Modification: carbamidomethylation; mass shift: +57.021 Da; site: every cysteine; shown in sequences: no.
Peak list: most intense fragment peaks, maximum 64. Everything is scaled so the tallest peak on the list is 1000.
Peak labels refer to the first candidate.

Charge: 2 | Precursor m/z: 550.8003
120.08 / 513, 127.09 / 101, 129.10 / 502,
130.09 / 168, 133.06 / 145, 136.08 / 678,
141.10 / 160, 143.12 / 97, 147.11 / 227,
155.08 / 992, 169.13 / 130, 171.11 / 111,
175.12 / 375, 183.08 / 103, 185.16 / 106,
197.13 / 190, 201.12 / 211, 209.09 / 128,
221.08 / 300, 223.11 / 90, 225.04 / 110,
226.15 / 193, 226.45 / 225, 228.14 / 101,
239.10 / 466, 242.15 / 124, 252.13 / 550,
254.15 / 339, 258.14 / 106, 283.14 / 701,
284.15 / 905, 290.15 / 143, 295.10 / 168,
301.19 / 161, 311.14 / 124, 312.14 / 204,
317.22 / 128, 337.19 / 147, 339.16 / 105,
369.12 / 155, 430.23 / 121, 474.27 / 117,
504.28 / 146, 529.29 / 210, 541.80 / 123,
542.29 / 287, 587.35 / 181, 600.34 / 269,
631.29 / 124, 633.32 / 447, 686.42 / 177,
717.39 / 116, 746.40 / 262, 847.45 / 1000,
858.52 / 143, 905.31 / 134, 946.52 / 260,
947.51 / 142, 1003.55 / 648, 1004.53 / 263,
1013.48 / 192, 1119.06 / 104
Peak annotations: 175.12 = y1; 504.28 = y4; 633.32 = y5; 746.40 = y6; 847.45 = y7; 946.52 = y8; 1003.55 = y9; 155.08 = b2; 254.15 = b3; 337.19 = b4-H2O; 127.09 = a2; 226.15 = a3; 541.80 = precursor-H2O 2+; 542.29 = precursor-NH3 2+; 258.14 = internal GVT
Shortlist:
* PGVTIETVER, 99%
Formula: C47H81N13O17
Calculated mass: 1099.5873 Da
Precursor error: -1.2 ppm
Measured neutral mass: 1099.586 Da

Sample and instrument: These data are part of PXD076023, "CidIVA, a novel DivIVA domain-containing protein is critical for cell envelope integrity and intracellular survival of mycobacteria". FLAG immunoprecipitation from cell lysates; reduction with TCEP, alkylation with iodoacetamide, trypsin digestion 16 h at 37 °C, C18 cleanup; LC-MS/MS on Orbitrap, Proteome Discoverer results. Sample details: organism: Mycobacterium smegmatis; material: cell lysate immunoprecipitate; treatment: anti-FLAG pull-down; time: 12 h growth. Digestion: trypsin. MS2 spectra: HCD, acquired on orbitrap.